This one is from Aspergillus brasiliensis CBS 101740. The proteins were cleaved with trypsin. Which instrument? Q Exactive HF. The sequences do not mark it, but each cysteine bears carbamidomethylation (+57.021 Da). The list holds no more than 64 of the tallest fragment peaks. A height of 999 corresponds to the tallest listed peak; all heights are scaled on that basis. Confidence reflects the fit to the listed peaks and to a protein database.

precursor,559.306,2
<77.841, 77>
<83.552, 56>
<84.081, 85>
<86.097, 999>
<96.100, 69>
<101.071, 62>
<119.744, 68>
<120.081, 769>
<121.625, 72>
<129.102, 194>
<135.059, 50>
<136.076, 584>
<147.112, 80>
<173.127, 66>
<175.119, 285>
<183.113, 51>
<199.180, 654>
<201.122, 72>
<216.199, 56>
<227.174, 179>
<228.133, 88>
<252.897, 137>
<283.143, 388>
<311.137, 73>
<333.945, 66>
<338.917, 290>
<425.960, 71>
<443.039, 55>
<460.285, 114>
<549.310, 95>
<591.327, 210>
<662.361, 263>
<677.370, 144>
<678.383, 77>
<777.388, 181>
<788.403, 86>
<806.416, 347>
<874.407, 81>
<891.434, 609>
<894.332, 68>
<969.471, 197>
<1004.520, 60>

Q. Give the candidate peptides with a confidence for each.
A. LLNDAMTLAR (99%)

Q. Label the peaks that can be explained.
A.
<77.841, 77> n/a
<83.552, 56> n/a
<84.081, 85> n/a
<86.097, 999> immonium L/I
<96.100, 69> n/a
<101.071, 62> n/a
<119.744, 68> n/a
<120.081, 769> n/a
<121.625, 72> n/a
<129.102, 194> n/a
<135.059, 50> n/a
<136.076, 584> n/a
<147.112, 80> n/a
<173.127, 66> n/a
<175.119, 285> y1
<183.113, 51> n/a
<199.180, 654> a2
<201.122, 72> n/a
<216.199, 56> n/a
<227.174, 179> b2
<228.133, 88> int. LN
<252.897, 137> n/a
<283.143, 388> n/a
<311.137, 73> n/a
<333.945, 66> n/a
<338.917, 290> n/a
<425.960, 71> n/a
<443.039, 55> n/a
<460.285, 114> y4
<549.310, 95> n/a
<591.327, 210> y5
<662.361, 263> y6
<677.370, 144> n/a
<678.383, 77> n/a
<777.388, 181> y7
<788.403, 86> n/a
<806.416, 347> n/a
<874.407, 81> y8-NH3
<891.434, 609> y8
<894.332, 68> n/a
<969.471, 197> n/a
<1004.520, 60> y9

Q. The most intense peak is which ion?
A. The signal at m/z 86.097 corresponds to immonium L/I, namely the immonium ion of leucine or isoleucine.

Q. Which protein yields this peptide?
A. Uncharacterized protein (ASPBRDRAFT_119451, A0A1L9USW0), residues 148 to 157.